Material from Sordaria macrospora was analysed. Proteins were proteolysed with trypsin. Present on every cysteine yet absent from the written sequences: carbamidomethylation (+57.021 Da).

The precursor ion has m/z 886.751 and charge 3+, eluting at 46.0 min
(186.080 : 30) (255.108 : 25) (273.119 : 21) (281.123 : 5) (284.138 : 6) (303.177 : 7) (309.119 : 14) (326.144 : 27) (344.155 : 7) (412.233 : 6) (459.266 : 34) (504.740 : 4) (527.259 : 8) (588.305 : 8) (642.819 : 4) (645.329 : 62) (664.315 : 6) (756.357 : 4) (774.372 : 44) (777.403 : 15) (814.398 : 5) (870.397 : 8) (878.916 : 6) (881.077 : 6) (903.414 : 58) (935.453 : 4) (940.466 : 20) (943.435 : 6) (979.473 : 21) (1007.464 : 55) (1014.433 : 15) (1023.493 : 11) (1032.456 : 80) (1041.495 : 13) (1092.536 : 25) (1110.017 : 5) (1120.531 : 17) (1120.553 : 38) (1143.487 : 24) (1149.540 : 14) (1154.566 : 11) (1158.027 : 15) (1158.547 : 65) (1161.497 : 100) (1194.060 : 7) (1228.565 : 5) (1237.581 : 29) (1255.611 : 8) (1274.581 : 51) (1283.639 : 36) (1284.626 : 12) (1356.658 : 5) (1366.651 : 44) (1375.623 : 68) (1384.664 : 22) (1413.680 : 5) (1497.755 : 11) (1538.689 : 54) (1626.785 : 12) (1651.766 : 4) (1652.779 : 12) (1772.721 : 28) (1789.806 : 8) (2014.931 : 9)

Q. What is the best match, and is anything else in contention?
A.
1. GQSAPWKDHLYTLEEEEGEGVQR, probability 0.99

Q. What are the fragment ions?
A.
- 303.177: y2
- 459.266: y4
- 588.305: y5
- 645.329: y6
- 774.372: y7
- 903.414: y8
- 1032.456: y9
- 1161.497: y10
- 1274.581: y11
- 1375.623: y12
- 1538.689: y13
- 1651.766: y14
- 273.119: b3
- 344.155: b4
- 870.397: b8
- 1007.464: b9
- 1120.553: b10
- 1384.664: b12
- 1497.755: b13
- 1626.785: b14
- 756.357: y7-H2O
- 1014.433: y9-H2O
- 1143.487: y10-H2O
- 943.435: y16-H2O²⁺
- 2014.931: y17-NH3
- 1149.540: y19-NH3²⁺
- 1228.565: y21-NH3²⁺
- 255.108: b3-H2O
- 326.144: b4-H2O
- 1366.651: b12-H2O
- 979.473: a9
- 1356.658: a12
- 881.077: precursor-NH3³⁺
- 284.138: int. PW
- 412.233: int. PWK
- 527.259: int. PWKD
- 664.315: int. PWKDH
- 777.403: int. PWKDHL

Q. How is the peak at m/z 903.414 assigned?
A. It is y8 at m/z 903.414: the last 8 residues (EEGEGVQR), charge 1+.

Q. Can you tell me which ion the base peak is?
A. The peak at m/z 1161.497 is the ion y10, which here means the last 10 residues (EEEEGEGVQR), charge 1+.

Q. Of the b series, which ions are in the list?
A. b3, b4, b8, b9, b10, b12, b13 and b14.